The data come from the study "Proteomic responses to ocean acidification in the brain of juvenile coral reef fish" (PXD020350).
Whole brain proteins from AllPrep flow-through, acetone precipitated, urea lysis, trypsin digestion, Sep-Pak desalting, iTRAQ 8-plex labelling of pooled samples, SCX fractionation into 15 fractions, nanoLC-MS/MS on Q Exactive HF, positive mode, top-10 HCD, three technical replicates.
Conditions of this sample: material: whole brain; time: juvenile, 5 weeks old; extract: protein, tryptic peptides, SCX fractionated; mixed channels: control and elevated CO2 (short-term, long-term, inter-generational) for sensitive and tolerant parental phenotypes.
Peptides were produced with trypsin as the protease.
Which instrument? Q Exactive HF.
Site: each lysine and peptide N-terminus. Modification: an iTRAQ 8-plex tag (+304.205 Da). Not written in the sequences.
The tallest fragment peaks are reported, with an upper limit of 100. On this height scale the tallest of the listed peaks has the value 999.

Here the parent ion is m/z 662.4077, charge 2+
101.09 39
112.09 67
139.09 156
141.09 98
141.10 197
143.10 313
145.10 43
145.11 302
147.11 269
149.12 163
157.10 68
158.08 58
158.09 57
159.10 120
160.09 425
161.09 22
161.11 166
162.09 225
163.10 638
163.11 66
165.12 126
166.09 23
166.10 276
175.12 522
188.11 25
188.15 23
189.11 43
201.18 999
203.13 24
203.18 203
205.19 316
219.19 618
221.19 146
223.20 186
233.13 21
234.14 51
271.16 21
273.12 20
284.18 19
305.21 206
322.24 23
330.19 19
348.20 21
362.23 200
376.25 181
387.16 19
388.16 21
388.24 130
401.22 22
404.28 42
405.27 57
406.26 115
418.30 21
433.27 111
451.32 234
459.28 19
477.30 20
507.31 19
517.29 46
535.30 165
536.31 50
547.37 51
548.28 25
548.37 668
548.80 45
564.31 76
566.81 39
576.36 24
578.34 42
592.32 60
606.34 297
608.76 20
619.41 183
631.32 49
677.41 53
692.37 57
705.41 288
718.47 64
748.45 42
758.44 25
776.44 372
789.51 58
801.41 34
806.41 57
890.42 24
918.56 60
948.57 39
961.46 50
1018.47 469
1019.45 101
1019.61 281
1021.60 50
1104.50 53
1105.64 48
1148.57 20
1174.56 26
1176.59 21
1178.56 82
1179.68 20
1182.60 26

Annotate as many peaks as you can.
[(451.32, "y1"), (548.37, "y2"), (619.41, "y3"), (718.47, "y4"), (789.51, "y5"), (918.56, "y6"), (406.26, "b1"), (535.30, "b2"), (606.34, "b3"), (705.41, "b4"), (776.44, "b5"), (517.29, "b2-H2O"), (758.44, "b5-H2O"), (507.31, "a2"), (578.34, "a3"), (677.41, "a4"), (748.45, "a5"), (305.21, "whole tag")]

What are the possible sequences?
TEAVAPK (99%)
Likely interfering peptide: GAMQNLNDR (2+, m/z 661.84): y1 175.12, b2 433.27, b3 564.31, y5 631.32, b4 692.37, b5 806.41, y7 890.42, b8 1148.57